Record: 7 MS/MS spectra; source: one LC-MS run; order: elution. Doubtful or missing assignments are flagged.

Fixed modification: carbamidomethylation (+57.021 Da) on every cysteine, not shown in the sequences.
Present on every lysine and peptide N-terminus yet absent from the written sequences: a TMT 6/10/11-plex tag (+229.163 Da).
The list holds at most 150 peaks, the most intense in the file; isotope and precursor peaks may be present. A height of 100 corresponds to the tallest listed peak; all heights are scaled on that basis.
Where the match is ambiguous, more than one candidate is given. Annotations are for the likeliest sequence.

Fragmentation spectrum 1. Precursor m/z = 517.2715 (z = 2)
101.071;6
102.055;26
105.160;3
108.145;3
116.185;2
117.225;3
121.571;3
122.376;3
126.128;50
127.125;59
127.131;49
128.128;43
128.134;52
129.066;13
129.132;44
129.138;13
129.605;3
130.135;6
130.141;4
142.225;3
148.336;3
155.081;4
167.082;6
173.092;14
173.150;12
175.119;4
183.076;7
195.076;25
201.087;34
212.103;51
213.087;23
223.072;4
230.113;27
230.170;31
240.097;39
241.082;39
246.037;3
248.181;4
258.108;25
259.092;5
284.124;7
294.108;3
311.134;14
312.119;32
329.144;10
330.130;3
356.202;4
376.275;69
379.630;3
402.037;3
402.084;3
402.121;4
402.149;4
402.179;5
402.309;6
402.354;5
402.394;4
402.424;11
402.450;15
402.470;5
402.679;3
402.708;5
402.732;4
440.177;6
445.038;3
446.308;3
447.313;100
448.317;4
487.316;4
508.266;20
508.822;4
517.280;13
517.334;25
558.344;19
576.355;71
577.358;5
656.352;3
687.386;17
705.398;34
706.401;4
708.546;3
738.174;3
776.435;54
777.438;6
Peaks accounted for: nothing assigned
Candidates, best first: unassigned

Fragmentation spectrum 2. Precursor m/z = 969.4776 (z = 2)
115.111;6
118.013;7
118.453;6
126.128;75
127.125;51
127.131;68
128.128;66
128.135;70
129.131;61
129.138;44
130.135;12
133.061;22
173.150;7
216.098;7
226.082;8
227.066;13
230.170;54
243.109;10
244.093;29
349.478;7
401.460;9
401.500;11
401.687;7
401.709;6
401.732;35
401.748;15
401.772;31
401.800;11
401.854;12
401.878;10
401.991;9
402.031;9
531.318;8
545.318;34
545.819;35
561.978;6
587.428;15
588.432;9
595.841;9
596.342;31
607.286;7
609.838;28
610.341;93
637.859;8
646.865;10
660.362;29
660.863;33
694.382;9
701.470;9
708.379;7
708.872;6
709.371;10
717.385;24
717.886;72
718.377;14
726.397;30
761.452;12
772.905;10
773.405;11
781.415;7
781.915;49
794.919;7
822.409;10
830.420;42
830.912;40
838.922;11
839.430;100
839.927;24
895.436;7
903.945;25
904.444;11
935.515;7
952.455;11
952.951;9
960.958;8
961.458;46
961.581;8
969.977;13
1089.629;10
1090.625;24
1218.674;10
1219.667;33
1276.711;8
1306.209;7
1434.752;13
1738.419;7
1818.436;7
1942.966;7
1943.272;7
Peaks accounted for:
- reporter, 126.128
- reporter, 128.135
- reporter, 127.131
- reporter, 128.128
- reporter, 129.131
- tag ion, 230.170
- reporter, 127.125
- reporter, 129.138
- b11-NH3²⁺, 830.420
- b6²⁺ isotope, 545.819
- b6²⁺, 545.318
- b8²⁺ isotope, 660.863
- b8²⁺, 660.362
- y2-H2O, 244.093
- b7²⁺, 609.838
- b9²⁺, 717.385
- y1, 133.061
- b1, 587.428
- reporter, 130.135
- b10-NH3²⁺ isotope, 773.405
- b11²⁺, 838.922
- b10-NH3²⁺, 772.905
- b9-NH3²⁺ isotope, 709.371
- b7, 1218.674
- b6, 1089.629
- b2, 701.470
- b1 isotope, 588.432
- precursor-NH3²⁺, 960.958
- b9-H2O²⁺, 708.379
- b10²⁺, 781.415
- b9-NH3²⁺, 708.872
Candidates, best first:
- KNTGTEETNQDEN, probability 90%
Calculated monoisotopic mass: 1936.9380 Da | Precursor mass error: +1.4 ppm | Source protein: Guanylate cyclase soluble subunit beta-1 (Gucy1b1, P20595)

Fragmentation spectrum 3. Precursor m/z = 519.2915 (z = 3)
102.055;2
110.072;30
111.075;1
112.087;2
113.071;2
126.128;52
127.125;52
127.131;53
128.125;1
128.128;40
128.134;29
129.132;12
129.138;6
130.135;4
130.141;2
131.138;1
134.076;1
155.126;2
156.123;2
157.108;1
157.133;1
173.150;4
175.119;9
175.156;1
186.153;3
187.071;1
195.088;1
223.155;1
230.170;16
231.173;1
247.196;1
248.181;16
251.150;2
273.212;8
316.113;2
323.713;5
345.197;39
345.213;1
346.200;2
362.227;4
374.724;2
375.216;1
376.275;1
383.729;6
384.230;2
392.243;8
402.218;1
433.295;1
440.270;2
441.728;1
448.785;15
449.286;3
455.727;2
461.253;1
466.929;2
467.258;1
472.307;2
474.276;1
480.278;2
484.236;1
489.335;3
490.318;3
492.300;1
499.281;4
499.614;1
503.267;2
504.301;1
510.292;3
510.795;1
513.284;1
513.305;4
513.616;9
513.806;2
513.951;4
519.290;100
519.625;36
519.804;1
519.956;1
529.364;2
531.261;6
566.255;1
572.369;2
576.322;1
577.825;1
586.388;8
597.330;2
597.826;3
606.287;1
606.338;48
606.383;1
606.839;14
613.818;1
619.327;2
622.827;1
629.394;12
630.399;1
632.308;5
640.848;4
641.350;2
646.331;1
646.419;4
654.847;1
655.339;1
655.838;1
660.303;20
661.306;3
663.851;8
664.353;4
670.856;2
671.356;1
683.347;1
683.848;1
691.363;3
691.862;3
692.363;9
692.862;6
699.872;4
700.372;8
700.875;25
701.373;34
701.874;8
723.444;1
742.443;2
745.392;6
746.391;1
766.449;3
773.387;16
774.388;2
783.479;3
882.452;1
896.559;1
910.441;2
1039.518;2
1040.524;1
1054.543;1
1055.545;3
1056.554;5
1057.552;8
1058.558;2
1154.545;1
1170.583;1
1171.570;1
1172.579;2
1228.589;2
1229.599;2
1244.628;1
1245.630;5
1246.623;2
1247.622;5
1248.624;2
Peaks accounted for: nothing assigned
Candidates, best first: no reliable match

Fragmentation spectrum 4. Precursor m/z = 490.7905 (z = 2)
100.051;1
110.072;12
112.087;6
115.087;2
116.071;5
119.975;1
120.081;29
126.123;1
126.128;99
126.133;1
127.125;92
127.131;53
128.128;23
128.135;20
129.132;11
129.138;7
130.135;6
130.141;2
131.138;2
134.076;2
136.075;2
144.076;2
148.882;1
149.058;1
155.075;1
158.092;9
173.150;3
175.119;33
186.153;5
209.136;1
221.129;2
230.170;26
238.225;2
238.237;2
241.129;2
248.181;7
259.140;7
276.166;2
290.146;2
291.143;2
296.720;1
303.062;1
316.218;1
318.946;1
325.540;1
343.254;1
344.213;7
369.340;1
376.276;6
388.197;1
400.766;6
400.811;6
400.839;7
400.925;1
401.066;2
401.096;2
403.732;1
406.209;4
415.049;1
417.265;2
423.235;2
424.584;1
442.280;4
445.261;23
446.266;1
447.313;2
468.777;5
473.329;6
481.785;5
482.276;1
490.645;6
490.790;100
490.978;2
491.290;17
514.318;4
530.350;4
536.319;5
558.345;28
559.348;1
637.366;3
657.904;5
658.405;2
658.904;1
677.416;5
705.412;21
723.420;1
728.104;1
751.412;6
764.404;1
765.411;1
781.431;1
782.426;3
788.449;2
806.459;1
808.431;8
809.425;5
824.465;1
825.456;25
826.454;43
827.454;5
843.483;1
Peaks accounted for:
- precursor²⁺, 490.790
- reporter, 126.128
- reporter, 127.125
- reporter, 127.131
- y1, 175.119
- immonium F, 120.081
- b4, 558.345
- tag ion, 230.170
- b3, 445.261
- reporter, 128.128
- b5, 705.412
- reporter, 128.135
- precursor²⁺ isotope, 491.290
- reporter, 129.132
- y1-NH3, 158.092
- reporter, 129.138
- b2, 344.213
- y2-NH3, 259.140
- immonium R-NH3, 112.087
- reporter, 130.135
- precursor-H2O²⁺, 481.785
- a5, 677.416
- y4, 536.319
- y3-NH3, 406.209
- a4, 530.350
- y5, 637.366
- y3, 423.235
- a3, 417.265
- reporter, 131.138
- b6-H2O, 788.449
- y2, 276.166
- reporter, 130.141
- reporter, 126.123
- precursor-NH3²⁺, 482.276
- b6, 806.459
- reporter, 126.133
- b4 isotope, 559.348
- a2, 316.218
- b3 isotope, 446.266
Candidates, best first:
- GGTLFTR, probability 60%

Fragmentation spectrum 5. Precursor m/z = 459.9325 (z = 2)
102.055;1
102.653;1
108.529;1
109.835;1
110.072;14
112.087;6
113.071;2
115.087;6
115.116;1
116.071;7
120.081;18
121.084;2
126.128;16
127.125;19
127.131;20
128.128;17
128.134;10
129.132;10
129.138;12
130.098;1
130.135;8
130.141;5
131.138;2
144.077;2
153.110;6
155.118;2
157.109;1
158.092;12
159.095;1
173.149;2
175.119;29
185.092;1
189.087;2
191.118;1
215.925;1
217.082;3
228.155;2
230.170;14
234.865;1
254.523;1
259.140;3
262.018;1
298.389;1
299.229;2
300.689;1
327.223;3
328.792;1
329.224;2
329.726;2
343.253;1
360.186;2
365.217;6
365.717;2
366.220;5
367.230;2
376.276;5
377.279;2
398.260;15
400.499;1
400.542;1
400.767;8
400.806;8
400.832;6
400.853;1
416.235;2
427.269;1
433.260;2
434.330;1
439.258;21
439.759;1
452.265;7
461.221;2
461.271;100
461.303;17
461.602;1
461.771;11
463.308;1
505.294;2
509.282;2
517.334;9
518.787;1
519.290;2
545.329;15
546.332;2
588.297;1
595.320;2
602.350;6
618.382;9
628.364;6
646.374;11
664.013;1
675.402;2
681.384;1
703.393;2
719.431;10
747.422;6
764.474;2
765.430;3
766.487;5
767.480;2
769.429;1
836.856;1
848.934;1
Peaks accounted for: nothing assigned
Candidates, best first: not identified

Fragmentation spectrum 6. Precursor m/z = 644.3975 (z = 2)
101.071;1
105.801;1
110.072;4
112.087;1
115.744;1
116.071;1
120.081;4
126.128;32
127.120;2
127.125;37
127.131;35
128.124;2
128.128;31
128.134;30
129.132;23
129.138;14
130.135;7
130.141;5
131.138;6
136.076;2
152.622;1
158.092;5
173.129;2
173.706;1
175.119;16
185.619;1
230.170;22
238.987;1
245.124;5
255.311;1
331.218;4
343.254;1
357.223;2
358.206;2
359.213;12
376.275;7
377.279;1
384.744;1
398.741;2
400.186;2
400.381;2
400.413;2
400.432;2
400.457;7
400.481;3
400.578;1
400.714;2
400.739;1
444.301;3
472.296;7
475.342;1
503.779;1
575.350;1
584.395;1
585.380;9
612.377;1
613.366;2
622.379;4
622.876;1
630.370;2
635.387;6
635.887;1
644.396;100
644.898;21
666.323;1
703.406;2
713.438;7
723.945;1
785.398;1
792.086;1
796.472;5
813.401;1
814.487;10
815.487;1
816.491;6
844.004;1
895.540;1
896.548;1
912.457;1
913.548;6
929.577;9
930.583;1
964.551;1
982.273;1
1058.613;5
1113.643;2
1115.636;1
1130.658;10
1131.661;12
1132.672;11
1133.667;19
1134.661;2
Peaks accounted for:
- precursor²⁺, 644.396
- reporter, 127.125
- reporter, 127.131
- reporter, 126.128
- reporter, 128.128
- reporter, 128.134
- reporter, 129.132
- tag ion, 230.170
- precursor²⁺ isotope, 644.898
- y1, 175.119
- reporter, 129.138
- b1, 359.213
- b5, 814.487
- y8, 929.577
- b3, 585.380
- b4, 713.438
- b2, 472.296
- reporter, 130.135
- precursor-H2O²⁺, 635.387
- reporter, 131.138
- y7, 816.491
- b6, 913.548
- y1-NH3, 158.092
- b5-H2O, 796.472
- reporter, 130.141
- y2-NH3, 245.124
- a1, 331.218
- a2, 444.301
- y6, 703.406
- reporter, 127.120
- y3-H2O, 357.223
- y3-NH3, 358.206
- reporter, 128.124
- immonium Q, 101.071
- immonium R-NH3, 112.087
- b5 isotope, 815.487
- b6-H2O isotope, 896.548
- y8 isotope, 930.583
- precursor-H2O²⁺ isotope, 635.887
- y5, 575.350
- b6-H2O, 895.540
Candidates, best first:
- EIIQTVLSR, probability 95%
Calculated monoisotopic mass: 1286.7761 Da | Precursor mass error: +3.4 ppm | Source protein: Adaptor related protein complex 1 subunit sigma 3 (Ap1s3, A0ABK0L464)

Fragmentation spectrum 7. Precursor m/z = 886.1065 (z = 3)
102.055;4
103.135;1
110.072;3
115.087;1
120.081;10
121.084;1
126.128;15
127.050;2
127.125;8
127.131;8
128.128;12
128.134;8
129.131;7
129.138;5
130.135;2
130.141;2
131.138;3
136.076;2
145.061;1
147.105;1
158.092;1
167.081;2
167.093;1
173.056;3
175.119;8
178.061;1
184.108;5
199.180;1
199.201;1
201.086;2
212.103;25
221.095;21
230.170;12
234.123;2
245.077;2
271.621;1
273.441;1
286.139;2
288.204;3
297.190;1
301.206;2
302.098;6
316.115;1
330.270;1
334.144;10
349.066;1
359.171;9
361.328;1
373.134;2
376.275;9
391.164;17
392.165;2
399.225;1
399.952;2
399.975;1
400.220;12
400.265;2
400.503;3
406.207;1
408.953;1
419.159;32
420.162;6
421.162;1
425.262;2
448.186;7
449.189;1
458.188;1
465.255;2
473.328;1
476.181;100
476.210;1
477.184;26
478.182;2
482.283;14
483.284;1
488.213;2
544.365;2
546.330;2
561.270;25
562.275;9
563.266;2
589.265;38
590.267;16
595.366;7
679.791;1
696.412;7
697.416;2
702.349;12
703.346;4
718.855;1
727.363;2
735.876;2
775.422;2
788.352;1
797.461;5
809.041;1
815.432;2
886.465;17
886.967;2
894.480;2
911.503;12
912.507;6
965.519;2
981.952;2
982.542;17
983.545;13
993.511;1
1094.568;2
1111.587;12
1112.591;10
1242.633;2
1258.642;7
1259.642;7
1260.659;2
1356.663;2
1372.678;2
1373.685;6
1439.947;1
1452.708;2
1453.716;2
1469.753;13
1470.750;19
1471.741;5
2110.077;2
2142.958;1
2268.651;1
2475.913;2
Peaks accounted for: nothing assigned
Candidates, best first: not identified

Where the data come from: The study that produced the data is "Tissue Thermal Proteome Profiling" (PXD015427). Derived from Rattus norvegicus. Thermal proteome profiling is applied to tissues from animals dosed with the histone deacetylase inhibitor panobinostat, and to whole blood, to map proteome-wide thermal stability and organ-specific target and off-target engagement. Samples heated across a temperature range are multiplexed with TMT10 labels, so each run holds several temperature points. The protease here was trypsin. Instrument: Q Exactive, HCD.